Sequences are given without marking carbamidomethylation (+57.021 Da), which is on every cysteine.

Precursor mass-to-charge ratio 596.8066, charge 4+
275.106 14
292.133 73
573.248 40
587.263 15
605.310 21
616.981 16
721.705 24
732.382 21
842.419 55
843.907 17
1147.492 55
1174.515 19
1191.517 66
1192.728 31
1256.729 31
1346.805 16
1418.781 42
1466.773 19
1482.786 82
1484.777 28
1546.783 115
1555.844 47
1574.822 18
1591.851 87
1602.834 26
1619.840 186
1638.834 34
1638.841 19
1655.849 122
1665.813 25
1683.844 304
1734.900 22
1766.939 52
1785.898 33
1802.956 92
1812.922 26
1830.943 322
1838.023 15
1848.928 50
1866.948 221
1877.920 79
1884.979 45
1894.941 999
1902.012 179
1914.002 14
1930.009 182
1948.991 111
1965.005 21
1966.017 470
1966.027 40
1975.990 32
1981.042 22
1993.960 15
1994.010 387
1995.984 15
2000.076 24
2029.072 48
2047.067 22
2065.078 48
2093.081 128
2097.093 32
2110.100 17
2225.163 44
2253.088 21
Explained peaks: {"y2": 292.133, "b13++": 842.419, "b12-CH4SO": 1482.786, "b12": 1546.783, "b13-CH4SO": 1619.840, "a13": 1655.849, "b13": 1683.844, "b15-CH4SO": 1830.943, "a15": 1866.948, "b15-NH3": 1877.920, "b15": 1894.941, "b16-CH4SO": 1930.009, "a16": 1966.017, "b16-H2O": 1975.990, "b16": 1994.010, "b17-CH4SO": 2029.072, "a17": 2065.078, "b17": 2093.081, "b18": 2253.088}
Peptide candidates:
* KNRELQLM[+15.9949]RVM[+15.9949]DHPNVVCL | good
Mods: oxidation on M8 and oxidation on M11 | Chemical formula: C99H170N32O30S3 | Backbone bonds with an ion: 6 of 18

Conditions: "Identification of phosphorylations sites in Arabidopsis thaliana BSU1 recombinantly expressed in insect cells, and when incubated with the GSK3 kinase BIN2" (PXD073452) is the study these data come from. The sample material stems from Arabidopsis thaliana. The proteins underwent chymotrypsin digestion.